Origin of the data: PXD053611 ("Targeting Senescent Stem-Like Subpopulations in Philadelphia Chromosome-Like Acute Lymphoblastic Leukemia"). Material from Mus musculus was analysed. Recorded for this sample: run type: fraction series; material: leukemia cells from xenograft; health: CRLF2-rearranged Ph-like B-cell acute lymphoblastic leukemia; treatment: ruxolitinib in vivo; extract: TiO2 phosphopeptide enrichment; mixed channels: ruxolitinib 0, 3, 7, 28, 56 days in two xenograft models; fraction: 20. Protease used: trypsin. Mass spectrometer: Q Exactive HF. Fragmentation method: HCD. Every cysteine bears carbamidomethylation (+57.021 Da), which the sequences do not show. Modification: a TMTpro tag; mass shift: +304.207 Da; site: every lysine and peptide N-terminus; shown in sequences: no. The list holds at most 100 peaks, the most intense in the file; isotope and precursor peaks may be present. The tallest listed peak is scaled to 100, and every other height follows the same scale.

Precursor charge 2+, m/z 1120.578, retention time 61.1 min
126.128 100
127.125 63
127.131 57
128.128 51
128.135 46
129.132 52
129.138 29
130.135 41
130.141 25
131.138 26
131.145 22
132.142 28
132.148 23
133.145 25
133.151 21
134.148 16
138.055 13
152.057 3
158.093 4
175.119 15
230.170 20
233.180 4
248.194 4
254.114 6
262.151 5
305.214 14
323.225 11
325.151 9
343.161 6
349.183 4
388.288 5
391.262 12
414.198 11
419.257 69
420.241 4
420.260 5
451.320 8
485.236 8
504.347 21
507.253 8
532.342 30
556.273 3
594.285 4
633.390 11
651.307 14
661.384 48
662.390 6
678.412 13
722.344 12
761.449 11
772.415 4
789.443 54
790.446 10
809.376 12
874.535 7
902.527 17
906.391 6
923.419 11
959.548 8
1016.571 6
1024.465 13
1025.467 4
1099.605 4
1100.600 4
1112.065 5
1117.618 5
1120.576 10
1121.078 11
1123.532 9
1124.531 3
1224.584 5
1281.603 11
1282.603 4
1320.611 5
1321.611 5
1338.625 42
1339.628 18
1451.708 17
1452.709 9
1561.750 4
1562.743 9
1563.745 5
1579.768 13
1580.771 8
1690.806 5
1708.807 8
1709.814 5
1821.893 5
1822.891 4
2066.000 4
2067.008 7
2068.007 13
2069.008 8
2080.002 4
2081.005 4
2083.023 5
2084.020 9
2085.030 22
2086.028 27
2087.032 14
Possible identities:
- NLEQLGGTVTNSAGSGTSSR [very high]
Modifications: only the fixed ones; Formula: C84[13C]7H155N27[15N]2O36; Monoisotopic mass: 2239.1365 Da; Explained intensity: 84%; Cleavages seen: 18 of 19; Source protein: Syntaxin-binding protein 2 (Stxbp2, Q64324); Residues whose order the peaks leave open: G16-T17
Annotation:
y1 175.119
y2 262.151
y3 349.183
y5 507.253
y6 594.285
y7 651.307
y8 722.344
y9 809.376
y10 923.419
y11 1024.465
y12 1123.532
y13 1224.584
y14 1281.603
y15 1338.625
y16 1451.708
y17 1579.768
y18 1708.807
y19 1821.893
b1 419.257
b2 532.342
b3 661.384
b4 789.443
b5 902.527
b6 959.548
b7 1016.571
b8 1117.618
y1-NH3 158.093
y10-NH3 906.391
y15-H2O 1320.611
y17-H2O 1561.750
y17-NH3 1562.743
y18-H2O 1690.806
b4-NH3 772.415
b8-H2O 1099.605
b8-NH3 1100.600
a1 391.262
a2 504.347
a3 633.390
a4 761.449
a5 874.535
precursor-NH3++ 1112.065
precursor++ 1120.576
whole tag 305.214
tag reporter 126.128
tag reporter 127.125
tag reporter 127.131
tag reporter 128.128
tag reporter 128.135
tag reporter 129.132
tag reporter 129.138
tag reporter 130.135
tag reporter 130.141
tag reporter 131.138
tag reporter 131.145
tag reporter 132.142
tag reporter 132.148
tag reporter 133.145
tag reporter 133.151
tag reporter 134.148
b1 13C 420.260
b3 13C 662.390
b4 13C 790.446
y11 13C 1025.467
precursor++ 13C 1121.078
y12 13C 1124.531
y14 13C 1282.603
y15-H2O 13C 1321.611
y15 13C 1339.628
y16 13C 1452.709
y17-NH3 13C 1563.745
y17 13C 1580.771
y18 13C 1709.814
y19 13C 1822.891